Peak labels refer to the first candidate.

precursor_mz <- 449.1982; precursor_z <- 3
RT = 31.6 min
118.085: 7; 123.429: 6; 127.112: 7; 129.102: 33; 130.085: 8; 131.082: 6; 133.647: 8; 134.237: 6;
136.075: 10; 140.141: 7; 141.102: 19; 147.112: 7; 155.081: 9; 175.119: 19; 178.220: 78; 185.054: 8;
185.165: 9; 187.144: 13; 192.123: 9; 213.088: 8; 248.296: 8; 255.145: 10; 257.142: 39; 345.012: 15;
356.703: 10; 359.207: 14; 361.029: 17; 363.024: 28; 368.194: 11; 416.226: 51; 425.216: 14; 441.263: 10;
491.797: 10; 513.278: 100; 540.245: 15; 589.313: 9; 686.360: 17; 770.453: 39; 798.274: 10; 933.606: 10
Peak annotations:
* 175.119 = y_1
* 255.145 = y_2-NH3
* 257.142 = y_5^2
* 359.207 = y_3
* 416.226 = y_4
* 425.216 = b_3-H2O
* 513.278 = y_5
* 540.245 = b_4-H2O
Best match: EAK(+114.04)DC(+57.02)DPGSPR, good
Mods: a diglycine remnant of ubiquitin on K3 and carbamidomethylation on C5; Formula: C52H84N18O22S; Backbone bonds with an ion: 4 of 10; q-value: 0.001; Source protein: Vigilin (HDLBP, Q00341); Protein's organism: Homo sapiens

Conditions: The material is from Homo sapiens. The digesting enzyme was trypsin. Acquired on Orbitrap Fusion Lumos with HCD.